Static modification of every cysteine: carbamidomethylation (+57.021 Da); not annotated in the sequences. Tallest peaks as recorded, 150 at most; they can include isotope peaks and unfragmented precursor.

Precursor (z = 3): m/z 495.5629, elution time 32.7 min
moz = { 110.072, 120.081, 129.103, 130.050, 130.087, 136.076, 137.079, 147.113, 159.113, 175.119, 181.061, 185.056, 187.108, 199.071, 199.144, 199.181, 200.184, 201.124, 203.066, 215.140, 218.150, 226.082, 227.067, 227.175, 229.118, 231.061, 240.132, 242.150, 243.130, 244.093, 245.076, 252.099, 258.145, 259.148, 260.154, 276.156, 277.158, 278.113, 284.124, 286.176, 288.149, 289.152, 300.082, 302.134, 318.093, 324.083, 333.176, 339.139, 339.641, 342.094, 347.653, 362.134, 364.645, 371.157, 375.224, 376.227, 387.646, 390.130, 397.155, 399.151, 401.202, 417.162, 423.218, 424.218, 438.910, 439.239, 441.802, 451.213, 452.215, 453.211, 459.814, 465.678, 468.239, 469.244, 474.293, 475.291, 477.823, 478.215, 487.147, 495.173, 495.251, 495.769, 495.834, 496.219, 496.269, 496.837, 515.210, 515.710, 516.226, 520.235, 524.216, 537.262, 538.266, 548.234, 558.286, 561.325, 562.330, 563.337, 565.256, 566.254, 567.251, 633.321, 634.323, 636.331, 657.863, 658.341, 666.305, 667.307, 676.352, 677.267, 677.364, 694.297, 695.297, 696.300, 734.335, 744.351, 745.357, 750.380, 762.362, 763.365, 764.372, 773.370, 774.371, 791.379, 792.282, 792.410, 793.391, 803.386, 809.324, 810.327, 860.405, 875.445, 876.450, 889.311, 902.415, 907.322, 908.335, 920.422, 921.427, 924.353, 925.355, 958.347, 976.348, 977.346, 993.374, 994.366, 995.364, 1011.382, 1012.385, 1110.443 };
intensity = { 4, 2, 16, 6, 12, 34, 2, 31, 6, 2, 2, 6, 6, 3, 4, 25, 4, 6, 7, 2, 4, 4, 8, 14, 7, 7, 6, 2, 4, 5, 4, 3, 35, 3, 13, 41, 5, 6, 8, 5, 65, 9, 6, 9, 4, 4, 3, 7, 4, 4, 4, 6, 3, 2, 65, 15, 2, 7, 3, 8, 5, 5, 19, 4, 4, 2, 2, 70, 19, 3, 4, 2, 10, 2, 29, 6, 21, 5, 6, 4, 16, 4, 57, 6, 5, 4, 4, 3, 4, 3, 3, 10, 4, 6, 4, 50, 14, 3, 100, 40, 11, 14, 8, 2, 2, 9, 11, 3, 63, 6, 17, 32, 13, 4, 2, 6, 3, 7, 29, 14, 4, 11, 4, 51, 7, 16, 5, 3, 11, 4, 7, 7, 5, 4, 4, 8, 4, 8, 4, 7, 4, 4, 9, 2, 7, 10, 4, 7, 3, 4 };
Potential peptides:
1. RMYNEDDSVVEK, almost certain, 99%
Modifications: none | Elemental formula: C61H97N17O24S | Calculated mass: 1483.6613 Da | Precursor mass error: +3.7 ppm | Explained intensity: 70% | Bond coverage: 10 of 11 | Species: Homo sapiens | Neutral mass: 1483.667 Da
Fragment annotation:
129.10: y1-H2O
130.09: y1-NH3
136.08: immonium Y
137.08: immonium Y M+1
147.11: y1
159.11: internal SV-CO
185.06: internal DS-H2O
187.11: internal SV
199.14: internal VV
201.12: internal VE-CO
203.07: internal DS
226.08: internal NE-H2O
227.07: internal ED-H2O
229.12: internal VE
231.06: internal DD
244.09: internal NE
245.08: internal ED
258.15: y2-H2O
259.15: y2-H2O M+1
260.15: a2
276.16: y2
277.16: y2 M+1
278.11: internal YN
284.12: internal DSV-H2O
286.18: internal SVV
288.15: b2
289.15: b2 M+1
300.08: internal DDS-H2O
302.13: internal DSV
318.09: internal DDS
339.14: b5-NH3^2
339.64: b5-NH3^2 M+1
347.65: b5^2
375.22: y3
376.23: y3 M+1
401.20: internal DSVV
417.16: internal DDSV
423.22: a3
424.22: a3 M+1
451.21: b3
452.22: b3 M+1
474.29: y4
475.29: y4 M+1
537.26: a4
538.27: a4 M+1
548.23: b4-NH3
561.33: y5
562.33: y5 M+1
563.34: y5 M+2
565.26: b4
566.25: b4 M+1
658.34: y6-H2O
666.31: a5
667.31: a5 M+1
676.35: y6
677.27: b5-NH3
694.30: b5
695.30: b5 M+1
696.30: b5 M+2
773.37: y7-H2O
774.37: y7-H2O M+1
791.38: y7
809.32: b6
810.33: b6 M+1
902.42: y8-H2O
907.32: b7-NH3
920.42: y8
921.43: y8 M+1
924.35: b7
925.36: b7 M+1
993.37: b8-H2O
994.37: b8-NH3
995.36: b8-NH3 M+1
1011.38: b8
1012.39: b8 M+1
1110.44: b9

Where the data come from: This sample is of Homo sapiens origin. Acquired with HCD fragmentation.